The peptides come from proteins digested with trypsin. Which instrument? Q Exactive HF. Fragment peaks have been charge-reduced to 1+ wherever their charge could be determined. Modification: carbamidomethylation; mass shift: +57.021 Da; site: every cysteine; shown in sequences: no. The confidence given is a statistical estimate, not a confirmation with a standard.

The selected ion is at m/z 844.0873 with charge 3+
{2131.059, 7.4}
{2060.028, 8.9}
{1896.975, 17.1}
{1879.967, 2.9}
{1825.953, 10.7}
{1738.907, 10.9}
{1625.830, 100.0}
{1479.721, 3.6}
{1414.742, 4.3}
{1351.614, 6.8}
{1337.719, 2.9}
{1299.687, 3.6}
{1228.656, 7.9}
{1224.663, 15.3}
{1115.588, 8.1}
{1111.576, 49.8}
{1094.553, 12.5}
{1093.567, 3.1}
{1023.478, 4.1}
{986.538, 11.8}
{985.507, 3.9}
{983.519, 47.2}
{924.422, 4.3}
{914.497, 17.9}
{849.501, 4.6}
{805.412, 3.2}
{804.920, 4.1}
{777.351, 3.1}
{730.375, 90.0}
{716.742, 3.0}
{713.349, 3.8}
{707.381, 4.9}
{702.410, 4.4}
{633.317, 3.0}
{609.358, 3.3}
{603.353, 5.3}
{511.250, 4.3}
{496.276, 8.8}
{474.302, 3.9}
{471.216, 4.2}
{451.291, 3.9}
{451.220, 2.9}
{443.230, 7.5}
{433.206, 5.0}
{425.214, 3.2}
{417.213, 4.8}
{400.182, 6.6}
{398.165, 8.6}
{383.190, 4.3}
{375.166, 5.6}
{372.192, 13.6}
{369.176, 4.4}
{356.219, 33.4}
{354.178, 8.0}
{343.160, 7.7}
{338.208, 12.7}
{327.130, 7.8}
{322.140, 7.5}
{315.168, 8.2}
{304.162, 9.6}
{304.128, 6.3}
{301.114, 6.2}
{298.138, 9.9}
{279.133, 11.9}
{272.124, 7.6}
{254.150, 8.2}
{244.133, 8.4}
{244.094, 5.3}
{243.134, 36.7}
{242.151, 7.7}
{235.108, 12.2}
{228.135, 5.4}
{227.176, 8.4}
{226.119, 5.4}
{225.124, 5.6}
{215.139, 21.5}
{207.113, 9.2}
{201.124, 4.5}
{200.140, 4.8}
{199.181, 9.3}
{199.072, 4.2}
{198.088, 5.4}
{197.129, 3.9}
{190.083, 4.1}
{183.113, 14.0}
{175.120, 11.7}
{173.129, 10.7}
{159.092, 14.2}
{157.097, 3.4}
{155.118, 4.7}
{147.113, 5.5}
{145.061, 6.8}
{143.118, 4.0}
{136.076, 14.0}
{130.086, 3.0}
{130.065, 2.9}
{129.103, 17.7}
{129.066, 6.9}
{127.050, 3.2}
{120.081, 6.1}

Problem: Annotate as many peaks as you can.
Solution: 120.08 imm. F, 129.07 b2, 129.10 y1-H2O, 130.09 y1-NH3, 136.08 imm. Y, 147.11 y1, 228.14 internal GVA, 244.09 b3, 272.12 internal N(deam)GV, 301.11 b4, 304.13 internal YAS-H2O, 322.14 internal YAS, 327.13 internal PDN, 343.16 internal AN(deam)GV, 398.17 internal PDNA, 400.18 b5, 471.22 b6, 474.30 y4, 511.25 internal PDNAI, 603.35 y5, 702.41 y6, 707.38 y12++, 804.92 y14-NH3++, 986.54 y8, 1115.59 y9, 1228.66 y10, 1299.69 y11, 1625.83 y14, 1738.91 y15, 1825.95 y16, 1879.97 y17-NH3, 1896.98 y17, 2060.03 y18, 2131.06 y19

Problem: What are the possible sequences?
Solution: GAN(deam)GVAYASLPDNAIEHFVEQAKK
Reliability: 98%

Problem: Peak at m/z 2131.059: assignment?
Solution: That's y19 at m/z 2131.059, in other words the last 19 residues (AYASLPDNAIEHFVEQAKK), charge 1+.

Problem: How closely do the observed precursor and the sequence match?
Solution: The error is -3.9 ppm, given a calculated m/z of 844.0906.

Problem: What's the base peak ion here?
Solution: m/z 1625.830 is labelled y14, which refers to the last 14 residues (PDNAIEHFVEQAKK), charge 1+.